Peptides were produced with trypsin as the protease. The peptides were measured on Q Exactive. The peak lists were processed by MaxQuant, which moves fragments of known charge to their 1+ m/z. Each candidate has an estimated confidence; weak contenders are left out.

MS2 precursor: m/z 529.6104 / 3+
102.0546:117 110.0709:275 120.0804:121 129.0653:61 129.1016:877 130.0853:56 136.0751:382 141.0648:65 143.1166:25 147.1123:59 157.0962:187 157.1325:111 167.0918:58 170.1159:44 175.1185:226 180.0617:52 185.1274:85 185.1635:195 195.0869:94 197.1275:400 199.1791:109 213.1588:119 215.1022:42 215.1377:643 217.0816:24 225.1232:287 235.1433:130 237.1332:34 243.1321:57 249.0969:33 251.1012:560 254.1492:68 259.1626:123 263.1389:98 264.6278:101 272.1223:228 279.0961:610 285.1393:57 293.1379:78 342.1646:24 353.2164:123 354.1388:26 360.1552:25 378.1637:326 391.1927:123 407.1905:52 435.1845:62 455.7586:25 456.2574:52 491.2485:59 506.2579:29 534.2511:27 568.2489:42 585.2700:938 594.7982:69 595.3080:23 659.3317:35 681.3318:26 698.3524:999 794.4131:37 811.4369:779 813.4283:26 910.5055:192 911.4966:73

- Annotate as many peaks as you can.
  y1 175.1185, y3 391.1927, y4++ 264.6278, y5 585.2700, y5++ 293.1379, y6 698.3524, y7 811.4369, y8 910.5055, y8++ 455.7586, y10++ 594.7982, b2 243.1321, y5-NH3 568.2489, y6-NH3 681.3318, y7-NH3 794.4131, b2-H2O 225.1232, a1 102.0546, a2 215.1377, GV-CO internal 129.1016, GV internal 157.0962, GH-CO internal 167.0918, VI-CO internal 185.1635, GH internal 195.0869, VI internal 213.1588, VD internal 215.1022, SE internal 217.0816, YV-CO internal 235.1433, DY-CO internal 251.1012, YV internal 263.1389, GVD internal 272.1223, DY internal 279.0961, HSE internal 354.1388, VDY internal 378.1637, GVDY internal 435.1845, DYVI internal 491.2485, imm(H) 110.0709, imm(Y) 136.0751

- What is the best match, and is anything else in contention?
  ELGVDYVIIGHSER (almost certain)

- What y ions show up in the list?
  y1, y3, y4, y5, y6, y7, y8 and y10.

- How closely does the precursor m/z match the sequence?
  Error in ppm: -0.4 (calculated m/z 529.6106).